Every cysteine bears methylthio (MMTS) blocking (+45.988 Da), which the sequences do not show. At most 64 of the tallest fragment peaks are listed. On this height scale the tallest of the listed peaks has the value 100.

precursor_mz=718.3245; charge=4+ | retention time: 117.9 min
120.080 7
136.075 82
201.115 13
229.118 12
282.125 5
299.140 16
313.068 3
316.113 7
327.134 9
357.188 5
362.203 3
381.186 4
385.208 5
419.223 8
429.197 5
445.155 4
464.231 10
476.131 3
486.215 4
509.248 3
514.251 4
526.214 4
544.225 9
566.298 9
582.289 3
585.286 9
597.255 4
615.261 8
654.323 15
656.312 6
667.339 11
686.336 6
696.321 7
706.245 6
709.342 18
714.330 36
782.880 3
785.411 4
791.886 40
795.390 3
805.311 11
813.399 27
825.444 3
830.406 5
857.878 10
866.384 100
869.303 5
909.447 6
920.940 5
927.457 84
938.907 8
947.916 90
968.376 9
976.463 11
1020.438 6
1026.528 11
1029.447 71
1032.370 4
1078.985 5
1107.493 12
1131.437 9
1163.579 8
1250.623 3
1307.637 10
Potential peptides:
- VEAEDLGVYYCFQGSHVPYTFGGGTK - 99%
Molecular formula: C130H184N30O40S2
Monoisotopic mass: 2869.2728 Da
Precursor error: -1.3 ppm
Intensity explained: 87%
Backbone bonds with an ion: 19 of 25
Order not shown by the fragments: V1-E2, A3-E4, F12-Q13, G23-K26
Peaks accounted for: 120.080 = imm(F); 136.075 = imm(Y); 229.118 = b2; 299.140 = internal YY-CO; 313.068 = internal YC; 316.113 = internal AED; 327.134 = internal YY; 362.203 = y4; 381.186 = internal GSHV; 385.208 = internal DLGV; 419.223 = y5; 429.197 = b4; 445.155 = internal EAED; 464.231 = y9++; 476.131 = internal YYC; 526.214 = b5-H2O; 544.225 = b5; 566.298 = y6; 654.323 = y13++; 667.339 = y7; 686.336 = a7; 696.321 = b7-H2O; 709.342 = y14-H2O++; 714.330 = b7; 782.880 = y15-H2O++; 791.886 = y15++; 795.390 = b8-H2O; 813.399 = b8; 830.406 = y8; 857.878 = y16-NH3++; 866.384 = y16++; 909.447 = y9-H2O; 927.457 = y9; 938.907 = y17-H2O++; 947.916 = y17++; 976.463 = b9; 1020.438 = y18-H2O++; 1026.528 = y10; 1029.447 = y18++; 1078.985 = y19++; 1107.493 = y20++; 1163.579 = y11; 1250.623 = y12; 1307.637 = y13

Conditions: Protease: trypsin. These spectra were measured on LTQ Orbitrap Elite.